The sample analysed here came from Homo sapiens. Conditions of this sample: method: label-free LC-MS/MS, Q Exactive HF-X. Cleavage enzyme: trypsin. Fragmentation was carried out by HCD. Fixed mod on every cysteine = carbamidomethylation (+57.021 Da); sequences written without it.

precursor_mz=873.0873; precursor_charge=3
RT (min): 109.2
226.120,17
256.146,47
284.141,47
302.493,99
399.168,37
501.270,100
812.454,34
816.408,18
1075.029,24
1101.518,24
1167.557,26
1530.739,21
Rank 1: PWDAGTDSGVTYESPNKPTIPQEK - 0.60
Measured neutral mass: 2616.240 Da
Ions assigned: {"226.120": "int PQ", "256.146": "a2", "284.141": "b2", "399.168": "b3", "501.270": "y4", "812.454": "y7", "816.408": "y14^2", "1167.557": "y22^2"}